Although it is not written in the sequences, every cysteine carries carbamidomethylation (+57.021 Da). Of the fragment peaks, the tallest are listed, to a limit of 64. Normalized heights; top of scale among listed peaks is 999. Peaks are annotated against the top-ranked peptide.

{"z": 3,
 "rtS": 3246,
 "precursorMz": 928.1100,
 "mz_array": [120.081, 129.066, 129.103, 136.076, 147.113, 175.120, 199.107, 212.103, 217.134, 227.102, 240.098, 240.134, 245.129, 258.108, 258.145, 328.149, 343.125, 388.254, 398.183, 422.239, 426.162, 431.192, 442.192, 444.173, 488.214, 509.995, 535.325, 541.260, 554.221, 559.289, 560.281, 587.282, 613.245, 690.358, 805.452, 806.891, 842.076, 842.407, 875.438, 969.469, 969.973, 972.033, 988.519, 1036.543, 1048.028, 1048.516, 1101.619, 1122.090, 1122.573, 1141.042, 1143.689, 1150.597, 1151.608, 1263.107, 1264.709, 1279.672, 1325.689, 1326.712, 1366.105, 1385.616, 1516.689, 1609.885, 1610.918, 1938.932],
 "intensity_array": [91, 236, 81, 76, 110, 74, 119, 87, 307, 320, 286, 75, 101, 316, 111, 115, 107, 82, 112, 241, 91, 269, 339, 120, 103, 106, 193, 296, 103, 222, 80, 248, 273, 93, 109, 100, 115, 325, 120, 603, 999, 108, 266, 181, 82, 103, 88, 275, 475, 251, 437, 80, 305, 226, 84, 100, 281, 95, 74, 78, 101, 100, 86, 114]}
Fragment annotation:
| m/z | ion |
|---|---|
| 147.11 | y1 |
| 422.24 | y3 |
| 535.33 | y4 |
| 1325.69 | y10 |
| 806.89 | y13²⁺ |
| 969.47 | y16²⁺ |
| 842.08 | y22³⁺ |
| 258.11 | b2 |
| 129.10 | y1-H2O |
| 258.15 | y2-NH3 |
| 240.10 | b2-H2O |
| 120.08 | Imm-F |
| 842.41 | y22³⁺ 13C |
| 969.97 | y16²⁺ 13C |
Best match: EQPFGEGVPLDGDDPEHIQWIFQK selected as M+1, probability 75% / EQPFGEGVPLDGDDPEHIQ(deam)WIFQK, probability 10%
Either deamidation, or the instrument picked a heavier isotope.
Protein match: NEDD8-activating enzyme E1 catalytic subunit (UBA3, Q8TBC4)
Residues: 261-284
Observed mass: 2781.308 Da (M+1 peak)

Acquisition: Derived from Homo sapiens. The digesting enzyme was trypsin. Ion dissociation was performed by HCD.